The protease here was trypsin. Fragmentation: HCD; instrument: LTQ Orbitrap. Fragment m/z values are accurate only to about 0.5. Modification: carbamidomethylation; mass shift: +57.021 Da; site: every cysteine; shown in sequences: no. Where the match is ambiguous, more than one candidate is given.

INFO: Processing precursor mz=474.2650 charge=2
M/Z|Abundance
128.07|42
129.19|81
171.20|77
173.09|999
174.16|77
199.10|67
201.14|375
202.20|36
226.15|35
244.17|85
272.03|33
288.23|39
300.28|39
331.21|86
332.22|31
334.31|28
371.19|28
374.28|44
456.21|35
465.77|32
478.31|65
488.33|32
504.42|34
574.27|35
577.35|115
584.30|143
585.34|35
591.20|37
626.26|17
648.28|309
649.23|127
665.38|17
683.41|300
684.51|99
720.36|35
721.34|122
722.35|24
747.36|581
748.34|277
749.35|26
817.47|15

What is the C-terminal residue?
Lysine, written K.

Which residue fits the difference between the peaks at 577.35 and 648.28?
For a gap of 70.93, the match is alanine (A), with residue mass 71.04.

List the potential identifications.
TVVAVM(+15.99)SPK
Certainty: 0.99
Alternative assignments: none found

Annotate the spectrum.
129.19	y1-H2O
173.09	a2
201.14	b2
226.15	y2-H2O
244.17	y2
300.28	b3
331.21	y3
371.19	b4
374.28	y7++
478.31	y4
577.35	y5
648.28	y6
649.23	y6 iso1
747.36	y7
748.34	y7 iso1

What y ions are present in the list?
y2, y3, y4, y5, y6 and y7.

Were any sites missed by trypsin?
No.

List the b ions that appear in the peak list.
b2, b3 and b4.